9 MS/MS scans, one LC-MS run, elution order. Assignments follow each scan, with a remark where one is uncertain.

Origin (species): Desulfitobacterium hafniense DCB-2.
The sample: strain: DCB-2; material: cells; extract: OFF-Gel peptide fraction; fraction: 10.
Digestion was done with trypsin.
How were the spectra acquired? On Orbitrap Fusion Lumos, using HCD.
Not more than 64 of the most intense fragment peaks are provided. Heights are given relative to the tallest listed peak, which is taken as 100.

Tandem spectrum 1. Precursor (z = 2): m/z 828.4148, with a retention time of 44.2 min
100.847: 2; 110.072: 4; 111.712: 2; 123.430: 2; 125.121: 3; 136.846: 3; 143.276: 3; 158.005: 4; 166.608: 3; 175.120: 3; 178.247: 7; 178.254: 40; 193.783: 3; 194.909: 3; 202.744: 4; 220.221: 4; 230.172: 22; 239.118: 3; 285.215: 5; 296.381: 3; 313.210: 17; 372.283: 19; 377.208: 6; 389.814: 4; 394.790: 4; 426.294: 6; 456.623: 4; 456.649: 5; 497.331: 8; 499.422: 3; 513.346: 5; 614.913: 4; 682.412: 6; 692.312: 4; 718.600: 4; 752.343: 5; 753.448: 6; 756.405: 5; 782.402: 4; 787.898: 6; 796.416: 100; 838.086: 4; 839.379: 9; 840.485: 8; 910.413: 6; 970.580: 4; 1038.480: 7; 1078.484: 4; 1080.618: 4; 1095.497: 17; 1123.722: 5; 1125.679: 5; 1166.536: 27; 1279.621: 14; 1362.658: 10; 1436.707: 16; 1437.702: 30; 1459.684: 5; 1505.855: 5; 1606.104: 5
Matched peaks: 110.072 immonium H, 175.120 y1, 230.172 cleaved tag, 377.208 b1, 426.294 b2-CH4SO, 497.331 b3-CH4SO, 682.412 b6-CH4SO, 752.343 y6, 753.448 b7-CH4SO, 796.416 precursor-CH4SO 2+, 839.379 y7, 840.485 b8-CH4SO, 910.413 y8, 1038.480 y10, 1095.497 y11, 1166.536 y12, 1279.621 y13
Candidate sequences:
* (tmt)-M(ox)IAGGAASH(ox)SEHAR (35%)
* (tmt)-M(ox)IAGGAASHSEH(ox)AR (35%)

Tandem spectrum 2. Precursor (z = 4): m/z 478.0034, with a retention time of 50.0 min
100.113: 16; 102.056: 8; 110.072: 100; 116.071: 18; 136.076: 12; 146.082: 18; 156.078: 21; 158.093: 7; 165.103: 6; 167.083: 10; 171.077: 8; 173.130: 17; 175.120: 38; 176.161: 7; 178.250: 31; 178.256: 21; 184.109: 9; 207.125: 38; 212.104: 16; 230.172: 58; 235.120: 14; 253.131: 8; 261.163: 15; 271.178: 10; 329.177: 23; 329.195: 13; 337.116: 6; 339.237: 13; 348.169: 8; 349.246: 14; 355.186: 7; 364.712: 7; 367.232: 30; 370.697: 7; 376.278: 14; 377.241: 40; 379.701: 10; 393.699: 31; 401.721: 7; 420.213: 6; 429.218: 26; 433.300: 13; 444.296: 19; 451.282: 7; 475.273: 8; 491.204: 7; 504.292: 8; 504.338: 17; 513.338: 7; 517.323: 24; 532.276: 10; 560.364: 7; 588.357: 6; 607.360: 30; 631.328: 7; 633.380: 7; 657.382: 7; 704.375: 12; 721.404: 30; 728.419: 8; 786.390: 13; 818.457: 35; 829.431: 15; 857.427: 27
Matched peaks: 102.056 immonium E, 110.072 immonium H, 136.076 immonium Y, 158.093 y1-NH3, 175.120 y1, 184.109 internal-PN-CO, 207.125 internal-PH-CO, 212.104 internal-PN, 230.172 cleaved tag, 235.120 internal-PH, 271.178 y2-NH3, 329.177 b3 2+, 339.237 a1, 367.232 b1, 393.699 b4 2+, 420.213 b5-H2O 2+, 429.218 b5 2+, 444.296 y4, 491.204 internal-HH(ox)EA, 504.292 b2, 607.360 y5, 704.375 y6-NH3, 721.404 y6, 786.390 b4, 818.457 y7, 829.431 a5, 857.427 b5
Candidate sequences:
* (tmt)-HHH(ox)EAPHPNYGVLR (70%)

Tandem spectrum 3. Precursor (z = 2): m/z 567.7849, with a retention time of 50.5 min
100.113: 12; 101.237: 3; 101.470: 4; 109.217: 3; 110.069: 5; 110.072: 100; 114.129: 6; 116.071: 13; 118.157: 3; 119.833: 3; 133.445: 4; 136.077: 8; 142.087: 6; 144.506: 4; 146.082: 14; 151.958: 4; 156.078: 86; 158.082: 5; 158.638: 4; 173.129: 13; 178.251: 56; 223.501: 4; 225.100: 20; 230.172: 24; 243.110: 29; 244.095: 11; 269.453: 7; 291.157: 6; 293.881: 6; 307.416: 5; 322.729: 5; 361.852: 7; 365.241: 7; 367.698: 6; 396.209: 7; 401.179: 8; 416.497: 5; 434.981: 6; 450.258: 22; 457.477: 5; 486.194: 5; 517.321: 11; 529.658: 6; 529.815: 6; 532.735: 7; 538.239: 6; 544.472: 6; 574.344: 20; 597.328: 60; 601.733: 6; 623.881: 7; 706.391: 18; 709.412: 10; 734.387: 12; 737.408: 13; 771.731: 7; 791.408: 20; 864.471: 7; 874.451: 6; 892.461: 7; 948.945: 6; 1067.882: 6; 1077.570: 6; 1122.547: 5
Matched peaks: 110.072 immonium H, 136.077 immonium Y, 156.078 y1, 225.100 y2-H2O, 230.172 cleaved tag, 243.110 y2, 365.241 a1, 367.698 b4 2+, 396.209 b5 2+, 401.179 y4, 450.258 b2, 538.239 y5, 597.328 b3, 706.391 a4, 734.387 b4, 791.408 b5, 874.451 b6-H2O, 892.461 b6
Candidate sequences:
* (tmt)-YGFHGTSH (98%)
Matched intensity: 55%; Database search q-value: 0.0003; Source protein: Acetate kinase (ackA, B8FRT2); Protein positions: 177-184; Specificity: one end was not made by the enzyme

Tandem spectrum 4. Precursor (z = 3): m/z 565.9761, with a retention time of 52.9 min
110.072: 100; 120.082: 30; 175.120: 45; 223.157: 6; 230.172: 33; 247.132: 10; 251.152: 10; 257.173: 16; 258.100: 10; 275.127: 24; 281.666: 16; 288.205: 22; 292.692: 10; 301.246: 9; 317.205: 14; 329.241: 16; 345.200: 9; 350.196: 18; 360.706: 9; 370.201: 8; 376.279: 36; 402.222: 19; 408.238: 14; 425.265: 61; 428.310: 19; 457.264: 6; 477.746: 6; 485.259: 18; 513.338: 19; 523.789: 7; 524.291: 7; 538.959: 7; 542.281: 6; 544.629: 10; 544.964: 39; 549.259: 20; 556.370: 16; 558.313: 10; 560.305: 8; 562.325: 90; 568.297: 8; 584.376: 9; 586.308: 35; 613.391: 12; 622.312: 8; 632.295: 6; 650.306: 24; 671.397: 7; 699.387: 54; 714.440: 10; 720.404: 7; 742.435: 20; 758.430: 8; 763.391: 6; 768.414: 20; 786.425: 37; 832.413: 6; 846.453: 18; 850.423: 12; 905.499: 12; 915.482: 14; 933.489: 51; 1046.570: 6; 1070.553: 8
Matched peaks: 110.072 immonium H, 230.172 cleaved tag, 257.173 y2 2+, 292.692 y3 2+, 301.246 a1, 329.241 b1, 360.706 y4-NH3 2+, 376.279 y1, 428.310 b2, 477.746 y6 2+, 513.338 y2, 556.370 b3, 560.305 precursor-NH3 3+, 584.376 y3, 613.391 b4, 714.440 a5, 720.404 y4-NH3, 742.435 b5
Candidate sequences:
* (tmt)-VVQGEC(cam)GH(ox)AHK(tmt) (75%)

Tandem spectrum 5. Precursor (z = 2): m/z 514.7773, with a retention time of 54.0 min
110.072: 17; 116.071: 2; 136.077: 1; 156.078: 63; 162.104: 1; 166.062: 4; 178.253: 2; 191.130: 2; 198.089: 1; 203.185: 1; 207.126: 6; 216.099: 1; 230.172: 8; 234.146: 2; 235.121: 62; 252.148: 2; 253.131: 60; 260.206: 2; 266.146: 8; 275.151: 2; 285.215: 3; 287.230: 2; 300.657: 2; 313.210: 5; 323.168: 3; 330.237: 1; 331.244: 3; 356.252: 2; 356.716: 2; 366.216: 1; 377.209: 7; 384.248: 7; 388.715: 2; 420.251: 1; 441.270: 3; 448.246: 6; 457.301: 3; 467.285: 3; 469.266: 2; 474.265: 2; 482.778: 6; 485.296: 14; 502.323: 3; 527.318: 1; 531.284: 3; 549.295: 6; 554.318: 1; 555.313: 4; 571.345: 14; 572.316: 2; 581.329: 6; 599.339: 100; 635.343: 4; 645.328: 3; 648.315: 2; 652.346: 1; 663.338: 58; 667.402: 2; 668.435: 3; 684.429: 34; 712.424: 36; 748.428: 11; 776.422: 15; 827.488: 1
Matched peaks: 110.072 immonium H, 156.078 y1, 230.172 cleaved tag, 235.121 y2-H2O, 253.131 y2, 366.216 y3, 377.209 b1, 384.248 b2-CH4SO, 420.251 a2, 448.246 b2, 482.778 precursor-CH4SO 2+, 485.296 b3-CH4SO, 531.284 b3-H2O, 549.295 b3, 599.339 b4-CH4SO, 635.343 a4, 645.328 b4-H2O, 652.346 y6, 663.338 b4, 712.424 b5-CH4SO, 748.428 a5, 776.422 b5
Candidate sequences:
* (tmt)-M(ox)ATNLPH (99%)
Matched intensity: 77%; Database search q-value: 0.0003; Source protein: FAD-dependent pyridine nucleotide-disulphide oxidoreductase (Dhaf_1505, B8FP32); Protein positions: 272-278; Specificity: one end was not made by the enzyme

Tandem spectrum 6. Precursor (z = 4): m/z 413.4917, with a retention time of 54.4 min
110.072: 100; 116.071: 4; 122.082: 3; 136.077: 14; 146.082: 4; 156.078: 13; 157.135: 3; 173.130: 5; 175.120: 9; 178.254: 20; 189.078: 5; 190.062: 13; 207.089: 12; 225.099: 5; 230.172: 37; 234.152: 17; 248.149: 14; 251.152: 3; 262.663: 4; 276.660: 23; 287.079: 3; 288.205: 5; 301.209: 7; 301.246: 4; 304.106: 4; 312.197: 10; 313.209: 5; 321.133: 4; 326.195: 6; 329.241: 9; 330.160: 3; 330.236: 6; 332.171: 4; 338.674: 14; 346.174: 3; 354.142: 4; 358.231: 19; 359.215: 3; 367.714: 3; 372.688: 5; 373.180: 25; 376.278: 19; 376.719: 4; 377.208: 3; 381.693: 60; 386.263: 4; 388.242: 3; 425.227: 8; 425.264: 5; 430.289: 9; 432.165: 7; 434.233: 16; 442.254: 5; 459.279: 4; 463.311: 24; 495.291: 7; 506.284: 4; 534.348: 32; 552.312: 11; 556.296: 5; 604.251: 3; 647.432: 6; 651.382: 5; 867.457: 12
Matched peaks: 110.072 immonium H, 230.172 cleaved tag, 248.149 b3 2+, 251.152 internal-HL, 276.660 b4 2+, 301.209 b1, 326.195 b5 2+, 330.236 a2, 354.142 internal-TDH, 358.231 b2, 367.714 b6-H2O 2+, 376.278 y1, 376.719 b6 2+, 425.227 b7-H2O 2+, 434.233 b7 2+, 463.311 y2, 495.291 b3, 534.348 y3, 552.312 b4, 647.432 y4, 651.382 b5, 867.457 b7
Candidate sequences:
* (tmt)-AGHGVTDHLASK(tmt) (99%)
Matched intensity: 51%; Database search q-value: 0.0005; Source protein: Phosphopentomutase (deoB, B8FPN5); Protein positions: 242-253; Specificity: one end was not made by the enzyme

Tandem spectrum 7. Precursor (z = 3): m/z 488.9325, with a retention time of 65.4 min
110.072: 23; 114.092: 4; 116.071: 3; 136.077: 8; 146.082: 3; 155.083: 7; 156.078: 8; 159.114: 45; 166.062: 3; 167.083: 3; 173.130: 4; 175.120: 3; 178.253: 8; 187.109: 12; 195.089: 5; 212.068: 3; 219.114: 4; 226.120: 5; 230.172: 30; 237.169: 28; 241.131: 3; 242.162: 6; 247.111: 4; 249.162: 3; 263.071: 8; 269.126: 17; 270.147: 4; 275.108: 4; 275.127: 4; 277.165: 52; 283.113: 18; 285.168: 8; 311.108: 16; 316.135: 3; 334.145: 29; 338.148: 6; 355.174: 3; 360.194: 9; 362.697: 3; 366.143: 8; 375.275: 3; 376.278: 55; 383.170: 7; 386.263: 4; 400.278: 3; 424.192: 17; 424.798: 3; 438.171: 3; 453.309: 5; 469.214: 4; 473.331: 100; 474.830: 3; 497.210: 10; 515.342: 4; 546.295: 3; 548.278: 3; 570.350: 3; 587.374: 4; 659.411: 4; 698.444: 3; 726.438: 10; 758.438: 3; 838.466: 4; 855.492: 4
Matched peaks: 136.077 immonium Y, 155.083 internal-PG, 159.114 a2, 187.109 b2, 230.172 cleaved tag, 237.169 y2 2+, 247.111 internal-VM(ox), 269.126 internal-PGN, 270.147 b3-CH4SO, 283.113 internal-M(ox)Y-CO, 311.108 internal-M(ox)Y, 316.135 b3-H2O, 334.145 b3, 376.278 y1, 383.170 internal-PGNN, 424.192 internal-M(ox)YI, 469.214 a4, 473.331 y2, 497.210 b4, 546.295 b5-CH4SO, 570.350 y3-NH3, 587.374 y3, 758.438 y5, 838.466 y6-NH3, 855.492 y6
Candidate sequences:
* SVM(ox)YIPGNNPK(tmt) (99%)
Matched intensity: 64%; Source protein: Citryl-CoA lyase (Dhaf_3086, B8G048); Protein positions: 6-16

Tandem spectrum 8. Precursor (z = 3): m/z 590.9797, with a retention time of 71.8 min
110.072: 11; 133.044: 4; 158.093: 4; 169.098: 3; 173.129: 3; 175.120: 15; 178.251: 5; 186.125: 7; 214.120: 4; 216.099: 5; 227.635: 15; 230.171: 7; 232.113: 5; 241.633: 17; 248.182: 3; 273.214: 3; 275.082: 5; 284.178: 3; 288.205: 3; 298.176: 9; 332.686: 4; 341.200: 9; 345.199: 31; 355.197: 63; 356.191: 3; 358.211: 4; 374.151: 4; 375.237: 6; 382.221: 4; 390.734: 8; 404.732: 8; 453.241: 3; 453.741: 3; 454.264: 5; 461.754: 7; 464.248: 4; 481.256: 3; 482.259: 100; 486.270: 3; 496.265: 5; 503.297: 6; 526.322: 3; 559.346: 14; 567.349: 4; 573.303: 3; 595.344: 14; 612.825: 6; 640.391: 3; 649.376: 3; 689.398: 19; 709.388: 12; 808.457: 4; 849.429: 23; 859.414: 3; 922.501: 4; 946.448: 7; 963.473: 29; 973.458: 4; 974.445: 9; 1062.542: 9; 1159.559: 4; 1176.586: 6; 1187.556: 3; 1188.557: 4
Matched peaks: 110.072 immonium H, 133.044 immonium C(cam), 158.093 y1-NH3, 175.120 y1, 186.125 internal-NV-CO, 214.120 internal-NV, 216.099 internal-SQ, 230.171 cleaved tag, 241.633 b2 2+, 275.082 internal-NC(cam), 288.205 y2, 298.176 b3 2+, 345.199 b1, 355.197 b4 2+, 358.211 y3-NH3, 374.151 internal-VNC(cam), 375.237 y3, 404.732 b5 2+, 453.241 b6-NH3 2+, 453.741 b6-NH3 2+ isotope, 454.264 a2, 461.754 b6 2+, 464.248 b2-H2O, 482.259 b2, 486.270 y4-NH3, 503.297 y4, 567.349 a3, 573.303 y5-NH3, 595.344 b3, 689.398 y6, 709.388 b4, 808.457 b5, 849.429 y7, 922.501 b6, 946.448 y8-NH3, 963.473 y8, 1062.542 y9, 1159.559 y10-NH3, 1176.586 y10
Candidate sequences:
* (tmt)-N(deam)HINVNC(cam)VSQSLR (99%)
Matched intensity: 79%; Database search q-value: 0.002; Source protein: aspartate kinase (Dhaf_3243, B8G1K9); Protein positions: 421-433

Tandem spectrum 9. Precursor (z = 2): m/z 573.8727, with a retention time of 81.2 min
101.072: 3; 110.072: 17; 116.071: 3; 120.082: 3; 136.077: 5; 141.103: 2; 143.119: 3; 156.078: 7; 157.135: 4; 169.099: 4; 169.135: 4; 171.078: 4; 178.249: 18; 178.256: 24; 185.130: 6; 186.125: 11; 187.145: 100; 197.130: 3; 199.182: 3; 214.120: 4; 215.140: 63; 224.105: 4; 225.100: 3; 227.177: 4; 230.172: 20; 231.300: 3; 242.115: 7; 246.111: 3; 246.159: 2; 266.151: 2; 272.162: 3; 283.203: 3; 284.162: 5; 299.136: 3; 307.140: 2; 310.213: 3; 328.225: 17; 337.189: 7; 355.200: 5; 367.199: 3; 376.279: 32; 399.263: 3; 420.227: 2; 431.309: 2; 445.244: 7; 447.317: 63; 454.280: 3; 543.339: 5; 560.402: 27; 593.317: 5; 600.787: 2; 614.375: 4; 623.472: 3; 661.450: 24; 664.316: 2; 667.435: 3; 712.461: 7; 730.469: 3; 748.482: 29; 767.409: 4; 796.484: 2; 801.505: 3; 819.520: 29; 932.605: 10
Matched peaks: 157.135 internal-LA-CO, 185.130 internal-LA, 187.145 a2, 197.130 b2-H2O, 199.182 internal-LL-CO, 215.140 b2, 227.177 internal-LL, 230.172 cleaved tag, 272.162 internal-LAS, 310.213 b3-H2O, 328.225 b3, 376.279 y1, 399.263 b4, 447.317 y2, 560.402 y3, 661.450 y4, 730.469 y5-H2O, 748.482 y5, 801.505 y6-H2O, 819.520 y6, 932.605 y7
Candidate sequences:
* TLLASTLAK(tmt) (99%)
Matched intensity: 67%; Source protein: ATP-dependent Clp protease ATP-binding subunit ClpX (clpX, B8FVI0); Protein positions: 123-131